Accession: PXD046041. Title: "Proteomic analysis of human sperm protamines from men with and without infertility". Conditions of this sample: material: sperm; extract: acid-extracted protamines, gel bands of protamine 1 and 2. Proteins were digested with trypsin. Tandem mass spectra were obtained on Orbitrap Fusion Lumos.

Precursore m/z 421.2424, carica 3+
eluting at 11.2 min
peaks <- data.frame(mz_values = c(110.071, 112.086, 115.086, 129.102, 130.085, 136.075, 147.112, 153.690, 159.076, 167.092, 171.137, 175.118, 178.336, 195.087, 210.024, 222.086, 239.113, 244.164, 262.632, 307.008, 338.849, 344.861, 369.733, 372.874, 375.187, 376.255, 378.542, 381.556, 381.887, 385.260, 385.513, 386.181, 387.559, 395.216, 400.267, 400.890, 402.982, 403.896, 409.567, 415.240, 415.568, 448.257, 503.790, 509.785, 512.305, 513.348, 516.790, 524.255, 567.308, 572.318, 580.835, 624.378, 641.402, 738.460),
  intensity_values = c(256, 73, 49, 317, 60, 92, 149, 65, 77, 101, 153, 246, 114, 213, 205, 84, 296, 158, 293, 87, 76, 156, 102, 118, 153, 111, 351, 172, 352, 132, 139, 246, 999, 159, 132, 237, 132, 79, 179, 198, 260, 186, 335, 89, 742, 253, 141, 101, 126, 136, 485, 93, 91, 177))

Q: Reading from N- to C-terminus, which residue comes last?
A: Lysine (K)

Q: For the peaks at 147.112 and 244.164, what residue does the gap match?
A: A gap of 97.052 fits proline (P), residue mass 97.053.

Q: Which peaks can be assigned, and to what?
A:
147.112 y1
244.164 y2
400.267 y3
513.348 y4
641.402 y5
738.460 y6
369.733 y6^2+
512.305 y8^2+
580.835 y9^2+
387.559 y9^3+
239.113 b2
395.216 b3
524.255 b4
262.632 b4^2+
375.187 b6^2+
509.785 b8^2+
129.102 y1-H2O
130.085 y1-NH3
624.378 y5-NH3
503.790 y8-NH3^2+
572.318 y9-NH3^2+
415.240 p-H2O^3+
415.568 p-NH3^3+
110.071 imm. H
112.086 imm. R-NH3

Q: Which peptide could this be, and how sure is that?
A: THREPQLRPK [almost certain, 99%]